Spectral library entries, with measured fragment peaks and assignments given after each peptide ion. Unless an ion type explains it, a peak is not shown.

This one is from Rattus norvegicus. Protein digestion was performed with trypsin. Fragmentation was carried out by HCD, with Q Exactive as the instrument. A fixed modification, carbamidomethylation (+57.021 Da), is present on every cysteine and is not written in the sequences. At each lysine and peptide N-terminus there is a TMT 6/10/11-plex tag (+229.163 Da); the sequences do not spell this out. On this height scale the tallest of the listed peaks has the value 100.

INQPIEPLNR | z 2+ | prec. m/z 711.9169
112.087 [5] immonium R-NH3
175.118 [31] y1
230.170 [100] intact tag
315.259 [26] a1
343.254 [26] b1
457.297 [23] b2
482.271 [23] y4-NH3
499.296 [50] y4
557.360 [10] a3
585.354 [51] b3
703.402 [9] parent-NH3^2
795.490 [8] b5
838.480 [40] y7
896.532 [10] a6
924.533 [29] b6
1080.581 [25] y9
ID confidence: 99%

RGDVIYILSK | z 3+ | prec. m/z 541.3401
136.076 [44] immonium Y
173.129 [1] LS-CO internal
201.124 [1] LS internal
222.148 [1] b2^2
230.170 [19] intact tag
249.159 [8] IY-CO internal
277.155 [5] IY internal
279.663 [100] b3^2
329.198 [26] b4^2
376.275 [23] y1
385.739 [35] b5^2
445.300 [1] y2-H2O
463.308 [69] y2
467.271 [48] b6^2
523.813 [9] b7^2
558.320 [17] b3
558.381 [2] y3-H2O
576.391 [59] y3
640.361 [9] b4-NH3
657.387 [18] b4
689.476 [18] y4
742.475 [7] a5
753.444 [10] b5-NH3
770.471 [24] b5
852.539 [10] y5
905.540 [17] a6
916.505 [4] b6-NH3
933.536 [28] b6
1018.625 [7] a7
1046.614 [5] b7
ID confidence: 99%